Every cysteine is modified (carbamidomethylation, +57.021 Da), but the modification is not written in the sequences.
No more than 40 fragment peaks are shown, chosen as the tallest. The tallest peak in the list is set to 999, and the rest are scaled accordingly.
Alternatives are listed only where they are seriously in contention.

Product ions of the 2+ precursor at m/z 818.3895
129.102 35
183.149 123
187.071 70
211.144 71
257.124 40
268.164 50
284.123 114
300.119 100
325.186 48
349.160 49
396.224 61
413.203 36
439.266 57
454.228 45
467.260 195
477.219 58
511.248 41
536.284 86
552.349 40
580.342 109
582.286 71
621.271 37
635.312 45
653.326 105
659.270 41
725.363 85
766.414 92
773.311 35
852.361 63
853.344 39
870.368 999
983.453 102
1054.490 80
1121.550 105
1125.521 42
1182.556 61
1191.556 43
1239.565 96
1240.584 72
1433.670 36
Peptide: DAPLGGAAIPGGHQSGSSG (99%)
Error: -0.3 ppm | Explained intensity: 79% | Cleavages seen: 10 of 18 | Protein match: Starch-binding domain-containing protein 1 (STBD1, O95210) | Observed mass: 1634.764 Da | Residues the ladder does not order: D1-A2, H13-G19
Fragment assignments: 183.149 is int. PL-CO, 187.071 is b2, 211.144 is int. PL, 257.124 is int. GGAA, 268.164 is int. PLG, 284.123 is b3, 325.186 is int. PLGG, 349.160 is int. PGGH, 396.224 is int. PLGGA, 454.228 is b5, 467.260 is int. PLGGAA, 477.219 is int. PGGHQ, 511.248 is b6, 582.286 is b7, 635.312 is b8-H2O, 653.326 is b8, 659.270 is y7, 725.363 is y17++, 766.414 is b9, 773.311 is y9, 852.361 is y10-H2O, 853.344 is y10-NH3, 870.368 is y10, 983.453 is y11, 1054.490 is y12, 1125.521 is y13, 1182.556 is y14, 1239.565 is y15

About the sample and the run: Source species: Homo sapiens. Sample details: method: Q Exactive, LC-MS/MS. Acquired with HCD fragmentation.